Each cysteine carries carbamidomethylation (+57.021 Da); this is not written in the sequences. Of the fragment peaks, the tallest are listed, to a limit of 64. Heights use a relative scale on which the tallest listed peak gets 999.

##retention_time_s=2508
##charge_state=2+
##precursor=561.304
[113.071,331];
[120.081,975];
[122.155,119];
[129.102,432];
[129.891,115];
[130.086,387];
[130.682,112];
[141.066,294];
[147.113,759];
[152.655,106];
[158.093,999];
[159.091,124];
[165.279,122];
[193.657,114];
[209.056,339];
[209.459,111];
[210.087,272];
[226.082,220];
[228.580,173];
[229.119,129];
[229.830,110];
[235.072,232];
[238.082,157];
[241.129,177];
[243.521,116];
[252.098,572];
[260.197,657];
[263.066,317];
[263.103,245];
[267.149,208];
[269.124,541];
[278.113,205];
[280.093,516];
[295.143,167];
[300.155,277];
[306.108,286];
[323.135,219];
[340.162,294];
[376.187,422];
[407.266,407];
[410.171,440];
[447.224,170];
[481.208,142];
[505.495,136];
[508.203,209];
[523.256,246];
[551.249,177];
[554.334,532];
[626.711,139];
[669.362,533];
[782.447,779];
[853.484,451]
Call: [Delta:H(2)C(2)]-NQALDFFIK
Match confidence: 0.80
Alternative assignments: nothing close
What each peak is: 113.071 -> a1; 120.081 -> imm. F; 129.102 -> y1-H2O; 130.086 -> y1-NH3; 141.066 -> b1; 147.113 -> y1; 229.119 -> int(LD); 241.129 -> a2; 252.098 -> b2-NH3; 260.197 -> y2; 263.103 -> int(DF); 267.149 -> int(FF-CO); 269.124 -> b2; 295.143 -> int(FF); 300.155 -> int(ALD); 323.135 -> b3-NH3; 340.162 -> b3; 376.187 -> int(LDF); 407.266 -> y3; 410.171 -> int(DFF); 447.224 -> int(ALDF); 523.256 -> int(LDFF); 551.249 -> b5-NH3; 554.334 -> y4; 669.362 -> y5; 782.447 -> y6; 853.484 -> y7

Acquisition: The proteins had been digested by trypsin. Source instrument: Q Exactive.